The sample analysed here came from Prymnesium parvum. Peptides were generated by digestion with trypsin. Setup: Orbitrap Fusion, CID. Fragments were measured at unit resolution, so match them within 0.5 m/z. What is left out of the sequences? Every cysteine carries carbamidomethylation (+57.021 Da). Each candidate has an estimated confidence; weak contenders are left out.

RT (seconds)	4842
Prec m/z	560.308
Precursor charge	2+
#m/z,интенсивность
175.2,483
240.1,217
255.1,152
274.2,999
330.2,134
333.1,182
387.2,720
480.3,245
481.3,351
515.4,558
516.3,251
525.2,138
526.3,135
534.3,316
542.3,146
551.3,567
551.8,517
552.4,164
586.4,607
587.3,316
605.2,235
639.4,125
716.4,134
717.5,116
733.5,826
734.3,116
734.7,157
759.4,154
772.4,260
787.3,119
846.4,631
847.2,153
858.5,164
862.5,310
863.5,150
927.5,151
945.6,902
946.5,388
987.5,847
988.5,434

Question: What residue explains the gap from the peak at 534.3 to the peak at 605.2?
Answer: A difference of 70.9 is observed; it matches alanine (A), residue mass 71.0.

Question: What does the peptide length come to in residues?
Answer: Its length is 10 residues.

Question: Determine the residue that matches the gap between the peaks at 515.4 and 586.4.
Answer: The step is 71.0; alanine (A) has residue mass 71.0 and matches it.

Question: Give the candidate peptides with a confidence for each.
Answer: GTVEFAQLVR
Chance of being right: 99%

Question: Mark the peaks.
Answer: y2 at 274.2, b9 at 945.6, y6 at 733.5, y3 or b4 at 387.2, b8 at 846.4, y5 at 586.4, parent-H2O(2+) at 551.3, y4 at 515.4, y1 at 175.2, b9+i at 946.5, y8(2+) at 481.3, b5 at 534.3, y7 at 862.5, b6 at 605.2, b3-H2O at 240.1, b9-H2O at 927.5, y7+i at 863.5, y6-NH3 or b7-NH3 at 716.4, y6+i at 734.3

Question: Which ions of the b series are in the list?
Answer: b5, b6, b8 and b9.

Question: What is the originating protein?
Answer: Nucleotide-diphospho-sugar transferase domain-containing protein (AB1Y20_020431, A0AB34JWW4), residues 192 to 201.